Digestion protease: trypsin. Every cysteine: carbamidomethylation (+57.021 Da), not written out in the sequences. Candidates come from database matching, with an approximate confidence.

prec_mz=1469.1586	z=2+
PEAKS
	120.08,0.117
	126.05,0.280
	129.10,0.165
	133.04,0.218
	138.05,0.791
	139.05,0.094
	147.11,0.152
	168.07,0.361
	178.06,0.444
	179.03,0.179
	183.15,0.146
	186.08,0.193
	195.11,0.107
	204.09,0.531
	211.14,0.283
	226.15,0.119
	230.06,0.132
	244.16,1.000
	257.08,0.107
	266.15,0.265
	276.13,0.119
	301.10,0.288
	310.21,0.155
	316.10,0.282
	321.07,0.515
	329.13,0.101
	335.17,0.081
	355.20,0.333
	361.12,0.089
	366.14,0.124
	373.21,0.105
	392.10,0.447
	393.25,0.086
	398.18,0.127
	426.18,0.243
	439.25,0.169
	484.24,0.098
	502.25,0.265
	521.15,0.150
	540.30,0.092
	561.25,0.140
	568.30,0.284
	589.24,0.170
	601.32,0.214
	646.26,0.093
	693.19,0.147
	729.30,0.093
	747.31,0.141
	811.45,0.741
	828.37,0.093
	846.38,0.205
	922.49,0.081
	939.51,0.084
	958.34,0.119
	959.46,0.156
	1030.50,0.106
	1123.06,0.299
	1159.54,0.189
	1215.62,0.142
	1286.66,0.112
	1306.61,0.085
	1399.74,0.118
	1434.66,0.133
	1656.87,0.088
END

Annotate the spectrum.
120.08 is immonium F; 129.10 is y1-H2O; 133.04 is a1; 147.11 is y1; 183.15 is PL-CO internal; 195.11 is PP internal; 211.14 is PL internal; 226.15 is y2-H2O; 244.16 is y2; 266.15 is PPA internal; 276.13 is FQ internal; 310.21 is PLV internal; 321.07 is b2; 329.13 is PAC internal; 355.20 is y3-H2O; 361.12 is CAE internal; 373.21 is y3; 392.10 is b3; 426.18 is PPAC internal; 439.25 is PLVE internal; 484.24 is y4-H2O; 502.25 is y4; 521.15 is b4; 568.30 is PLVEE internal; 589.24 is PPACY internal; 601.32 is y5; 646.26 is PPACYG internal; 693.19 is b6; 811.45 is y7; 922.49 is y8-NH3; 939.51 is y8; 958.34 is b9; 1123.06 is y20(2+); 1215.62 is y10; 1286.66 is y11; 1399.74 is y12; 1656.87 is y15

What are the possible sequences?
CCAEGDPPACYGTVLAEFQPLVEEPK (prob. 99%)

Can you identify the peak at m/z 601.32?
m/z 601.32 is y5: the last 5 residues (VEEPK), charge 1+.

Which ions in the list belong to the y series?
y1, y2, y3, y4, y5, y7, y8, y10, y11, y12, y15 and y20.

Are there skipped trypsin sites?
No, none.

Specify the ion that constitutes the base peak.
Identity of m/z 244.16: y2 - the last 2 residues (PK), charge 1+.